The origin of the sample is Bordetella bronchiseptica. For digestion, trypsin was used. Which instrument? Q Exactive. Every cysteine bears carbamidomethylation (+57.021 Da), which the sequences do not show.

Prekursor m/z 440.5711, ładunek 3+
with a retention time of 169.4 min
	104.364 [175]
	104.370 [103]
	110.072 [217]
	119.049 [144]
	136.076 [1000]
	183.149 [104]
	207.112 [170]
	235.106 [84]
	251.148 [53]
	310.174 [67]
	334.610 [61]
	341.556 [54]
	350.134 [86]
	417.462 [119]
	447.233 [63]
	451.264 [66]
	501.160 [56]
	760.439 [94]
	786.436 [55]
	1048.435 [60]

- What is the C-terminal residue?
  Lysine, written K.

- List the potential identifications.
  YADPLSLIHYK, 99%

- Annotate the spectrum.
  immonium H (110.072) | immonium Y (136.076) | a2 (207.112) | b2 (235.106) | int(IH) (251.148) | y2 (310.174) | b3 (350.134) | y3 (447.233) | int(SLIH) (451.264) | y6 (760.439)

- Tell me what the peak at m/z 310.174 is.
  The signal at m/z 310.174 corresponds to y2, namely the last 2 residues (YK), charge 1+.

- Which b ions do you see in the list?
  b2 and b3.